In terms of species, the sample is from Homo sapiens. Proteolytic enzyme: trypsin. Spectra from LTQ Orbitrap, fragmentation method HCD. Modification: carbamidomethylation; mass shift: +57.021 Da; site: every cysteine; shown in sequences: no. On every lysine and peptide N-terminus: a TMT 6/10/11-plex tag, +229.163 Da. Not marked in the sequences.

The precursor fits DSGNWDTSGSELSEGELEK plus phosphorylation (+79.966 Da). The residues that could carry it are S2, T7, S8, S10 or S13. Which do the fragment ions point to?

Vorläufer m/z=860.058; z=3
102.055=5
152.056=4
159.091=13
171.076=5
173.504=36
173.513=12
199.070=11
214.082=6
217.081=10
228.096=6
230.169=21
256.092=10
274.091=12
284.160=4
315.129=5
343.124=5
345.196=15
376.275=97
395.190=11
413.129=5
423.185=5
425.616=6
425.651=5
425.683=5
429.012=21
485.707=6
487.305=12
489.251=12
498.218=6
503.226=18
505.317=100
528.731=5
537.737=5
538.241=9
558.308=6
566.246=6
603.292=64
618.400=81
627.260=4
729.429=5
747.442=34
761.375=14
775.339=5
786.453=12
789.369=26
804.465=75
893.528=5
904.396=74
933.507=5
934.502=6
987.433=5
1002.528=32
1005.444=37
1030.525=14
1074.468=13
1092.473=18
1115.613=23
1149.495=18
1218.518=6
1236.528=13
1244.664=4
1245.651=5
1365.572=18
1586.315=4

Modification at S13 explains b10 at 1236.528 and b11 at 1365.572; modification at S10 does not. Localization to S13 is in line with b8 at 1092.473, b9 at 1149.495 and b11 at 1365.572; localization to S8 is not. A fit to b7 at 1005.444, b8 at 1092.473 and b9 at 1149.495 is obtained with S13 and not with T7. The modification is on S13: DSGNWDTSGSELS[Phospho]EGELEK.

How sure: 99%
Annotated peaks: 102.055 -> imm E; 159.091 -> imm W; 199.070 -> int. DT-H2O; 217.081 -> int. DT; 230.169 -> cleaved tag; 345.196 -> b1; 376.275 -> y1; 487.305 -> y2-H2O; 489.251 -> b3; 505.317 -> y2; 558.308 -> y8-H3PO4++; 603.292 -> b4; 618.400 -> y3; 729.429 -> y4-H2O; 747.442 -> y4; 761.375 -> a5; 786.453 -> y5-H2O; 789.369 -> b5; 804.465 -> y5; 904.396 -> b6; 933.507 -> y6; 987.433 -> b7-H2O; 1002.528 -> y7-H3PO4; 1005.444 -> b7; 1074.468 -> b8-H2O; 1092.473 -> b8; 1115.613 -> y8-H3PO4; 1149.495 -> b9; 1218.518 -> b10-H2O; 1236.528 -> b10; 1244.664 -> y9-H3PO4; 1365.572 -> b11